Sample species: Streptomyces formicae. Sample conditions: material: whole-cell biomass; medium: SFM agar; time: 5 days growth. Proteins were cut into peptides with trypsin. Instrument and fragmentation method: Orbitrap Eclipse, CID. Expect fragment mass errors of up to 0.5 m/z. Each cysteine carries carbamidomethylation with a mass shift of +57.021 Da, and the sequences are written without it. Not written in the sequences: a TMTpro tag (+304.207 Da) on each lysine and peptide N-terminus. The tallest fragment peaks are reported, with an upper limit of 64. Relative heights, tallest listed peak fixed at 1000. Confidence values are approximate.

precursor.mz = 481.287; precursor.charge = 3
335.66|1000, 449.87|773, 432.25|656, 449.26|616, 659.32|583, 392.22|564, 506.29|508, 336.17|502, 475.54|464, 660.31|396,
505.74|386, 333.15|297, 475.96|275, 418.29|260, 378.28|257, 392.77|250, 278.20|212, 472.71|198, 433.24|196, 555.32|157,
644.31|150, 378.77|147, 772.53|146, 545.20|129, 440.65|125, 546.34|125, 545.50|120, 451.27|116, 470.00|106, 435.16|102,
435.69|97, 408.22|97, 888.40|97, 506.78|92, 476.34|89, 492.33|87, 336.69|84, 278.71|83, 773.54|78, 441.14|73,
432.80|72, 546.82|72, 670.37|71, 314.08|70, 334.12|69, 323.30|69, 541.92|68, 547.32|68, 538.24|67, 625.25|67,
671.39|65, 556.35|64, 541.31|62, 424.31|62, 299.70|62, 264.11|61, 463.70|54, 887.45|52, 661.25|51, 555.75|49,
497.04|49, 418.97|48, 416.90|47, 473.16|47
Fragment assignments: 333.15 (y_3), 432.25 (y_4), 545.20 (y_5), 659.32 (y_6), 772.53 (y_7), 887.45 (y_8), 418.29 (b_1), 278.20 (b_2++), 670.37 (b_3), 335.66 (b_3++), 392.22 (b_4++), 449.26 (b_5++), 506.29 (b_6++), 555.32 (b_2 or b_7++), 475.54 (parent-H2O+++), 773.54 (y_7 iso1)
ID: LHDLNLVTGR, secure, 99%
Matched intensity: 48% | Cleavages seen: 7 of 9 | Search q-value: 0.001 | From protein: Polyketide chain length factor (KY5_6668c, A0A291QJK1) | Residues: 371-380 | Measured neutral mass: 1440.839 Da | Stretches of unproven order: T8-R10